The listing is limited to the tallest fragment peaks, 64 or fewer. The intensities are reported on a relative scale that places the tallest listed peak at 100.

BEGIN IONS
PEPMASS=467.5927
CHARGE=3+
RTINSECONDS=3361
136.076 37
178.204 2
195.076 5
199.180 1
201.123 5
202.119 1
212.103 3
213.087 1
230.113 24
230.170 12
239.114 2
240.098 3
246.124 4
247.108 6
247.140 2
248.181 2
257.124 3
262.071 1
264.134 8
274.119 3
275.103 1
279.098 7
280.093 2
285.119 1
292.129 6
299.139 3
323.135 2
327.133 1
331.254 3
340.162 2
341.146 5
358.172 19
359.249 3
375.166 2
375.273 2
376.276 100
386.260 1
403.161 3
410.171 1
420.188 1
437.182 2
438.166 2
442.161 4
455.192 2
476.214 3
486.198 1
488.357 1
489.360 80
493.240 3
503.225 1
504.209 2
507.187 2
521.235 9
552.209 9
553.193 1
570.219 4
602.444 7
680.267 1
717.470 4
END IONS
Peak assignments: 376.276: y1 | 489.360: y2 | 602.444: y3 | 717.470: y4 | 230.113: b2 | 358.172: b3 | 521.235: b4 | 359.249: y1-NH3 | 212.103: b2-H2O | 213.087: b2-NH3 | 340.162: b3-H2O | 341.146: b3-NH3 | 503.225: b4-H2O | 504.209: b4-NH3 | 202.119: a2 | 493.240: a4 | 257.124: internal-QQ | 264.134: internal-QY-CO | 279.098: internal-YD | 292.129: internal-QY | 299.139: internal-YY-CO | 327.133: internal-YY | 420.188: internal-QQY | 442.161: internal-YYD | 455.192: internal-QYY | 570.219: internal-QYYD | 136.076: immonium Y | 230.170: intact tag
Shortlist: {"TQQYYDILK[TMT6plex]": "99%"}
Modified residues: a TMT 6/10/11-plex tag on K9
Formula: C62[13C]4H102N13[15N]O19
Theoretical neutral mass: 1399.7550 Da
Explained intensity: 82%
Taxon: Mus musculus

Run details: Organism of origin: Mus musculus. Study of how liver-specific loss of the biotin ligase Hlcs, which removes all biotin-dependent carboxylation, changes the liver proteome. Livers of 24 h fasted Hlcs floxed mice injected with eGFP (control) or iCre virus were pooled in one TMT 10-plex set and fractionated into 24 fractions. Recorded for this sample: run type: fraction series; material: liver; genotype: Hlcs floxed; time: 24 h fasted; tmt mix: eGFP-injected control and iCre-injected Hlcs liver knockout; fraction: 17. The protease here was trypsin. For these measurements the instrument was Orbitrap Fusion Lumos and fragmentation was done by HCD.